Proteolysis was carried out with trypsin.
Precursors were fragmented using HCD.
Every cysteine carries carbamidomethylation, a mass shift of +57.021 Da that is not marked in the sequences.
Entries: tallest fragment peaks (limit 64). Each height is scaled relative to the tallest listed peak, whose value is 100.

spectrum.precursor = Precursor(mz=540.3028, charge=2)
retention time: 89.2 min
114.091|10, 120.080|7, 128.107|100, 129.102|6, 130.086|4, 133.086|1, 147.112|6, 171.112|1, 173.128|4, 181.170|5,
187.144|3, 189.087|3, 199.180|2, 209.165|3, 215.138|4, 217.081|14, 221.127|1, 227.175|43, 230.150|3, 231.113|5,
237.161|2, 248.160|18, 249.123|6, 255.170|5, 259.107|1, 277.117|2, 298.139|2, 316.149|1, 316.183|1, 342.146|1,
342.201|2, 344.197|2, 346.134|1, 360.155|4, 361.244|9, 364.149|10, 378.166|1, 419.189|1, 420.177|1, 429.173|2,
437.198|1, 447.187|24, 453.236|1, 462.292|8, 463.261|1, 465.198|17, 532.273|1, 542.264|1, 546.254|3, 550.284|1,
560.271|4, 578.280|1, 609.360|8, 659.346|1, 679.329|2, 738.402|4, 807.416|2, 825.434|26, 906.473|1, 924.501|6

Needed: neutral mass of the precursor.
Subtract 1.00728 from the m/z and multiply the result by 2: 1078.591 Da.

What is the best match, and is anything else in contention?
[Acetyl]-LVSEFTITK - confident, 99%

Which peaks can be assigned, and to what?
147.112 y1 +K, 248.160 y2 +T, 361.244 y3 +I, 462.292 y4 +T, 609.360 y5 +F, 738.402 y6 +E, 825.434 y7 +S, 924.501 y8 +V, 255.170 b2 +[Acetyl]-LV, 342.201 b3 +S, 129.102 y1-H2O, 130.086 y1-NH3, 230.150 y2-H2O, 807.416 y7-H2O, 237.161 b2-H2O, 453.236 b4-H2O, 128.107 a1, 227.175 a2, 187.144 internal TI-CO, 189.087 internal SE-CO, 215.138 internal TI, 217.081 internal SE, 221.127 internal FT-CO, 231.113 internal FT-H2O, 249.123 internal FT, 259.107 internal EF-H2O, 277.117 internal EF, 298.139 internal VSE-H2O, 316.149 internal VSE, 316.183 internal TIT, 360.155 internal EFT-H2O, 364.149 internal SEF, 378.166 internal EFT, 465.198 internal SEFT, 120.080 Imm-F

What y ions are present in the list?
y1, y2, y3, y4, y5, y6, y7 and y8.